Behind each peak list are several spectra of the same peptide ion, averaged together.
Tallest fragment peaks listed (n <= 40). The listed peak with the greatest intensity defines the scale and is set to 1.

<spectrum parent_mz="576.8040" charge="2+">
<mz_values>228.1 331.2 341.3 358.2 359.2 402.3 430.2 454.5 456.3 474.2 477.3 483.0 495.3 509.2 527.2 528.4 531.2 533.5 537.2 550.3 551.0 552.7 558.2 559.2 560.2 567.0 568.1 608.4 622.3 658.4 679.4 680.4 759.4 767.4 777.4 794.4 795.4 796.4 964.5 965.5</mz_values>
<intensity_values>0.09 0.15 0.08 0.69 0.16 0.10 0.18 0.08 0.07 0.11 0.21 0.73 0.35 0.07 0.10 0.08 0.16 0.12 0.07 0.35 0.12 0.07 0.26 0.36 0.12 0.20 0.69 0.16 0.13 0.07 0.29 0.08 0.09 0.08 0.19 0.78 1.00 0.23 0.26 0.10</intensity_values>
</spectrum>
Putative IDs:
1. STGIDAIHPNK (prob. 0.99)
PTMs: none
Monoisotopic mass: 1151.5935 Da
Intensity explained: 74%
Order taken from the database: P9-K11
Peak assignments: 358.2 = y3 +PNK, 495.3 = y4 +H, 608.4 = y5 +I, 679.4 = y6 +A, 794.4 = y7 +D, 454.5 = y8^2+ +I, 964.5 = y9 +G, 483.0 = y9^2+, 533.5 = y10^2+ +T, 359.2 = b4, 474.2 = b5 +D, 658.4 = b7 +AI, 795.4 = b8 +H, 477.3 = y4-H2O, 228.1 = b3-H2O, 456.3 = b5-H2O, 527.2 = b6-H2O, 331.2 = a4, 767.4 = a8, 341.3 = b4-H2O or y3-NH3, 777.4 = b8-H2O or y7-NH3, 568.1 = parent-H2O^2+, 680.4 = y6 isotope, 796.4 = b8 isotope, 965.5 = y9 isotope

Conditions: Origin (species): Rattus norvegicus. The method of fragmentation was CID. Fragments were measured at unit resolution, so match them within 0.5 m/z.